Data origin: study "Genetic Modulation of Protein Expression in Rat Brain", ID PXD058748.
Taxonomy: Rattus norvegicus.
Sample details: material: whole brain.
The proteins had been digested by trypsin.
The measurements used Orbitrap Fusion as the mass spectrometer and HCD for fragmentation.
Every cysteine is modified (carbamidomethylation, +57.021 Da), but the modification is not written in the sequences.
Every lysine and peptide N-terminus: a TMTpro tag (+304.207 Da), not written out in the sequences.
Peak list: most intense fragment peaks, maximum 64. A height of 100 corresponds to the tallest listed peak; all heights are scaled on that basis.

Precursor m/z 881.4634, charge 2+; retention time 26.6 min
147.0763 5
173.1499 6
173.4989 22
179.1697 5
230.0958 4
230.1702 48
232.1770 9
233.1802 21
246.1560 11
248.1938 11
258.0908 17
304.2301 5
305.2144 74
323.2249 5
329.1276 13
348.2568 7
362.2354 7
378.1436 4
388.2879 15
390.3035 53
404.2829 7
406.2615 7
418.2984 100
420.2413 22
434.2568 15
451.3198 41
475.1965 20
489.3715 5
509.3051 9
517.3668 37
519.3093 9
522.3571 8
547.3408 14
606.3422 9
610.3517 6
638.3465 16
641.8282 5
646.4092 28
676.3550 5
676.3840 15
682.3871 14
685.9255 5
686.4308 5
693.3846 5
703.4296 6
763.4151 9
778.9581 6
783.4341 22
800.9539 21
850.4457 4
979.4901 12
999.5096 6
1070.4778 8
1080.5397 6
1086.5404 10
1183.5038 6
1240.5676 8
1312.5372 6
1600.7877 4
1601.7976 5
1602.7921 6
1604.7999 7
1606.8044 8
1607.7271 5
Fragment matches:
- 451.3198: y1
- 522.3571: y2
- 682.3871: y3
- 783.4341: y4
- 999.5096: y6
- 1086.5404: y7
- 418.2984: b1
- 547.3408: b2
- 676.3840: b3
- 763.4151: b4
- 850.4457: b5
- 979.4901: b6
- 1080.5397: b7
- 1240.5676: b8
- 390.3035: a1
- 305.2144: intact tag
Sequences that fit:
#1 IEESSETCAK (confidence 99%)
Modifications: only the fixed ones; Monoisotopic mass: 1760.9112 Da; Mass error: +0.6 ppm; Explained intensity: 43%; Bonds covered: 9 of 9; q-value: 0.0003; Measured neutral mass: 1760.912 Da